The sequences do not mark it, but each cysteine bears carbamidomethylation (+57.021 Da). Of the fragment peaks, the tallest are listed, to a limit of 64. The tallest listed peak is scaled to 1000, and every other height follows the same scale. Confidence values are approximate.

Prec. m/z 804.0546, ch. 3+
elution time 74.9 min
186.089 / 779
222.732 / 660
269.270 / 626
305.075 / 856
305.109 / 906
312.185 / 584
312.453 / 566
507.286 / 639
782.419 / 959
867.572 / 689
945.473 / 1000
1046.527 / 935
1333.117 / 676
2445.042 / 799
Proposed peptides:
1. GQSM[Oxidation]TPPSVSTFQTYFQNFVK (90%)
Chemical formula: C109H160N26O34S
Calculated monoisotopic mass: 2409.1311 Da
Explained intensity: 40%
Protein: Uncharacterized protein (SMACR_01327, A0A8S8ZUZ6)
Organism: Sordaria macrospora
Precursor neutral mass: 2409.142 Da
Fragment assignments:
m/z 945.473: y7
m/z 782.419: y6
m/z 1046.527: y8
m/z 186.089: b2
m/z 507.286: y4

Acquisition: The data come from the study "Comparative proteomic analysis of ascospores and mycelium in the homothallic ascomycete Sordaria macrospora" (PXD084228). This one is from Sordaria macrospora. Sample conditions: genotype: wild type; medium: SWG medium. Enzyme used for proteolysis: trypsin. Instrument: Q Exactive HF, HCD.